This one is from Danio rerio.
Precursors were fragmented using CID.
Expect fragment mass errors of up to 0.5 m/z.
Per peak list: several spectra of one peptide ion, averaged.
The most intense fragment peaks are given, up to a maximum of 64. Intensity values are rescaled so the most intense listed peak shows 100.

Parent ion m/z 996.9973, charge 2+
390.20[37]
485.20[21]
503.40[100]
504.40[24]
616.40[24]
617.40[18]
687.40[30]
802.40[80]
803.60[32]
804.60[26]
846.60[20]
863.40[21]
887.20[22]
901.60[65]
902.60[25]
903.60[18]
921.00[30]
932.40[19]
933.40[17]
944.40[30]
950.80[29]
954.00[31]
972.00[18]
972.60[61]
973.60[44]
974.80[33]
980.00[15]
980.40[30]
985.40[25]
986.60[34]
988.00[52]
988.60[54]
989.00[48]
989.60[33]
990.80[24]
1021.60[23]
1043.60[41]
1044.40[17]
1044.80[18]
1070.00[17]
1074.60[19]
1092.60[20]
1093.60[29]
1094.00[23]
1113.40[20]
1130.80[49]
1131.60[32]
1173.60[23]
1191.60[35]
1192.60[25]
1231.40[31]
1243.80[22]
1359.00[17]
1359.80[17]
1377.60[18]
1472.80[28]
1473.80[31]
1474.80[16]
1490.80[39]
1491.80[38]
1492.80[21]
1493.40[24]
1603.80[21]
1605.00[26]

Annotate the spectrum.
y3 +TNR: 390.20
y4 +L: 503.40
y5 +I: 616.40
y6 +A: 687.40
y7 +D: 802.40
y8 +V: 901.60
y9 +A: 972.60
y10 +A: 1043.60
y11 +S: 1130.80
y12 +L: 1243.80
y13 +D: 1359.00
y14 +D: 1473.80
b8: 863.40
b10 +SA: 1021.60
b11 +A: 1092.60
b12 +V: 1191.60
b14 +DA: 1377.60
b15 +I: 1490.80
b16 +L: 1603.80
b9-H2O: 932.40
b11-H2O: 1074.60
b12-H2O: 1173.60
b15-H2O: 1472.80
prec-H2O 2+: 988.00
y4 iso1: 504.40
y7 iso1: 803.60
y8 iso1: 902.60
y9 iso1: 973.60
y10 iso1: 1044.40
b12 iso1: 1192.60
y14 iso1: 1474.80
b15 iso1: 1491.80

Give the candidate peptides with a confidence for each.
{"ADAYVDDLSAAVDAILTNR": "99%"}